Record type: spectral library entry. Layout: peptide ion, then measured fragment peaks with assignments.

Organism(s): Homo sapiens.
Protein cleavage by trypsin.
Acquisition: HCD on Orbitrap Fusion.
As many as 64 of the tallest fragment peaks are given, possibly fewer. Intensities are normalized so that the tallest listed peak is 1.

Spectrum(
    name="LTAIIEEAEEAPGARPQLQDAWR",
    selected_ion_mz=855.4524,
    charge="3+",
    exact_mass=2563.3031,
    peaks={120.081: 0.060, 129.103: 0.045, 136.077: 0.041, 157.135: (0.049, "internal-AI-28"), 173.094: (0.042, "internal-TA"), 173.432: 0.041, 175.120: (0.091, "y(1)"), 185.130: (0.046, "internal-AI"), 187.146: (0.073, "a(2)"), 197.130: (0.173, "b(2)-18"), 199.182: 0.037, 215.141: (0.106, "b(2)"), 249.161: 0.031, 268.168: (0.487, "b(3)-18"), 284.127: 0.039, 286.179: (0.169, "b(3)"), 371.270: (0.203, "a(4)"), 381.254: (0.060, "b(4)-18"), 397.215: 0.039, 399.265: (0.197, "b(4)"), 432.240: (0.137, "y(3)"), 512.353: (0.031, "b(5)"), 528.310: 0.029, 610.308: 0.030, 697.877: (0.340, "y(12)^2"), 701.291: 0.031, 731.799: 0.029, 733.396: (0.259, "y(13)^2"), 740.401: 0.029, 754.750: 0.031, 783.393: 0.029, 797.917: (0.191, "y(14)^2"), 826.411: 0.036, 829.087: 0.030, 846.406: 0.037, 847.436: 0.034, 862.438: (0.246, "y(15)^2"), 882.914: 0.044, 897.960: (0.309, "y(16)^2"), 953.475: (0.030, "y(17)-18^2"), 953.983: (0.057, "y(17)-18^2 iso1"), 959.461: 0.043, 960.453: 0.060, 962.482: (0.342, "y(17)^2"), 1009.491: 0.045, 1013.522: (0.049, "y(8)"), 1014.538: 0.038, 1018.003: (0.068, "y(18)-18^2"), 1018.499: (0.107, "y(18)-17^2"), 1019.485: 0.035, 1027.003: (0.731, "y(18)^2"), 1046.484: 0.058, 1075.034: (0.038, "y(19)-17^2"), 1083.544: (0.656, "y(19)^2"), 1084.047: (1.000, "y(19)^2 iso1"), 1132.528: 0.041, 1133.522: 0.090, 1140.090: (0.089, "y(20)^2"), 1140.586: (0.205, "y(20)^2 iso1"), 1175.605: (0.173, "y(21)^2"), 1226.144: 0.036, 1226.623: 0.051, 1451.684: 0.032, 1452.667: 0.044}
)
Confidence in the match: confident, 99%